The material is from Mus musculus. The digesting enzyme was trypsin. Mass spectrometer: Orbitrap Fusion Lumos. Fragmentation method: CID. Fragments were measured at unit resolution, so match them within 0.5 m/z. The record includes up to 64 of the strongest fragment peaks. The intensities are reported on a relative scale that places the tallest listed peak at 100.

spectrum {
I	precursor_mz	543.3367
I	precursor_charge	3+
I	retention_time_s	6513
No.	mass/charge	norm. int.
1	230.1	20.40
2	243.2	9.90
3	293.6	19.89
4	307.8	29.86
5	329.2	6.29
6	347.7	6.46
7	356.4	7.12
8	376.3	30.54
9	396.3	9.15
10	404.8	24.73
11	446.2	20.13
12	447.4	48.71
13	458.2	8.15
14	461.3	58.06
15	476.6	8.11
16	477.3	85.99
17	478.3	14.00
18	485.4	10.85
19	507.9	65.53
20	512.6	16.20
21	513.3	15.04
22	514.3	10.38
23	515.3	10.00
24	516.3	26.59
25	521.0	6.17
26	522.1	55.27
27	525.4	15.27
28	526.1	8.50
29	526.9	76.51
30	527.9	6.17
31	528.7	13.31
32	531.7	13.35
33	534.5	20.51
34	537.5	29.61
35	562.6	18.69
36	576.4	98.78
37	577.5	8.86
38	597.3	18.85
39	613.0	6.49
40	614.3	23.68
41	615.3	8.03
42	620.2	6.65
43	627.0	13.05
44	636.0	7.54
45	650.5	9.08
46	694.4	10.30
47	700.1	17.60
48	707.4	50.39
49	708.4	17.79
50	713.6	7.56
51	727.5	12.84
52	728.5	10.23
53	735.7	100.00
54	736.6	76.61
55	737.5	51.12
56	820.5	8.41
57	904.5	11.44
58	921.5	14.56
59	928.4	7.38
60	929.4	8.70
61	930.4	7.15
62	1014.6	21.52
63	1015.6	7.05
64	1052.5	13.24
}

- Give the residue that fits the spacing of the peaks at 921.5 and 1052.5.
  A gap of 131.0 fits methionine (M), residue mass 131.0.

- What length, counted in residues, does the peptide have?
  The peptide is 10 residues long.

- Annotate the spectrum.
  576.4 = y3 or b8 2+; 477.3 = y2; 526.9 = b7 2+; 507.9 = y7 2+; 461.3 = b6 2+; 707.4 = y4; 376.3 = y1; 307.8 = b3 2+; 537.5 = precursor-H2O 3+; 404.8 = b5 2+; 614.3 = b3; 1014.6 = y7; 597.3 = b3-NH3; 708.4 = y4 isotope; 921.5 = b6; 478.3 = y2 isotope; 1052.5 = b7; 627.0 = b9 2+; 485.4 = b2; 694.4 = b4-NH3; 243.2 = b2 2+; 650.5 = y9 2+; 820.5 = y5; 615.3 = b3 isotope; 356.4 = b4 2+; 1015.6 = y7 isotope; 329.2 = b1

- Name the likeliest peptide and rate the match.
  - [TMT6plex]-VREPPIMVTK[TMT6plex] - 99%

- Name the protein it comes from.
  Myosin-binding protein C, slow-type (Mybpc1, A0A571BEN1), residues 324 to 333.

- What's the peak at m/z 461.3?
  For m/z 461.3, the assignment is b6 2+: the first 6 residues (VREPPI), charge 2+.

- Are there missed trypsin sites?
  Cleavage was missed after R2, for a total of 1.

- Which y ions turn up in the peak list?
  y1, y2, y4, y5, y7 and y9.